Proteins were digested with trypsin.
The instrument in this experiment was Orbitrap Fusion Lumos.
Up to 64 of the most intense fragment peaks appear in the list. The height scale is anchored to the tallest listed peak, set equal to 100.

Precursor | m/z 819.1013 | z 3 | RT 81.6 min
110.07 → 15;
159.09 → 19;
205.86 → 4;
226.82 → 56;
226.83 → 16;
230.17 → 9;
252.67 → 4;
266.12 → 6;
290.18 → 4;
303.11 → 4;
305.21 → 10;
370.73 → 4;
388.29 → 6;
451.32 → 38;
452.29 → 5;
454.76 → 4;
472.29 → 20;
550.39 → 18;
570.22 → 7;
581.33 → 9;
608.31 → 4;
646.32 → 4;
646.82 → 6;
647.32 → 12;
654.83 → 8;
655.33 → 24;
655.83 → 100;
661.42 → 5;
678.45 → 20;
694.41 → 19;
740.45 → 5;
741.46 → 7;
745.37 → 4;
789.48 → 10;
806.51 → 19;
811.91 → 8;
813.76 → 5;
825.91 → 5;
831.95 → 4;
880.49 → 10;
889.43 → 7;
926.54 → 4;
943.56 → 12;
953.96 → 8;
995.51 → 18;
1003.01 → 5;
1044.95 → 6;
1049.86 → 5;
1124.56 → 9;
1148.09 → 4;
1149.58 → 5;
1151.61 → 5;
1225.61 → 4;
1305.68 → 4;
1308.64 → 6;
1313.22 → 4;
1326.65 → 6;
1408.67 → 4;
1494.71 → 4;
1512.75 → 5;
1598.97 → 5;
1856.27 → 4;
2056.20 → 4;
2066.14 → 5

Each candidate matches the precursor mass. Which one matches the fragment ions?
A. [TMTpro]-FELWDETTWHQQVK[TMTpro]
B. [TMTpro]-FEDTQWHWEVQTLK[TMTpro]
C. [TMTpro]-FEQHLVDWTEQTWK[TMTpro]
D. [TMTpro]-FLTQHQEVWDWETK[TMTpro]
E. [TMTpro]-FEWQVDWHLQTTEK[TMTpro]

It is A, [TMTpro]-FELWDETTWHQQVK[TMTpro].

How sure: very strong
Assignments: 451.32: y1, 550.39: y2, 678.45: y3, 806.51: y4, 943.56: y5, 472.29: y5(2+), 452.29: b1, 581.33: b2, 694.41: b3, 880.49: b4, 995.51: b5, 1124.56: b6, 1225.61: b7, 1326.65: b8, 1512.75: b9, 889.43: b11(2+), 661.42: y3-NH3, 789.48: y4-NH3, 926.54: y5-NH3, 1308.64: b8-H2O, 1494.71: b9-H2O, 266.12: int(HQ), 110.07: H immonium, 159.09: W immonium, 305.21: tag ion